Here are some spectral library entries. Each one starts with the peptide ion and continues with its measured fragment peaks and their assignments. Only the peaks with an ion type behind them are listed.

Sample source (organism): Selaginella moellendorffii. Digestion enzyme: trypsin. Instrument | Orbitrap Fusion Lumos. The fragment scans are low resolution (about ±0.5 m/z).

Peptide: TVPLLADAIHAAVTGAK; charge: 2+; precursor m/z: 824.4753
617.65(38) y7
619.66(33) y13²⁺
724.76(1000) y15²⁺
754.65(81) y8
755.64(17) y8+i
763.70(24) b8-H2O
850.91(100) y9-NH3
851.78(47) y9-NH3+i
867.74(44) y9
938.79(40) y10
939.87(25) y10+i
1031.78(28) b10
1053.83(74) y11
1054.79(32) y11+i
1124.89(99) y12
1125.83(39) y12+i
1173.95(21) b12
1237.96(39) y13
1238.98(15) y13+i
1273.07(26) b13
1333.93(33) y14-NH3
1448.16(33) y15
1449.17(14) y15+i
Confidence: secure

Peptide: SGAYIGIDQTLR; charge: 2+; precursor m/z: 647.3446
379.31(112) b4
464.44(142) a5
474.35(76) b5-H2O
492.38(328) b5
517.36(133) y4
549.46(80) b6
632.52(352) y5
633.72(101) y5+i
638.60(640) precursor-H2O²⁺
662.53(87) b7
745.69(145) y6
777.68(88) b8
802.64(1000) y7
803.63(379) y7+i
915.71(323) y8
916.82(113) y8+i
1078.77(184) y9
1079.77(115) y9+i
1119.84(68) b11
Confidence: secure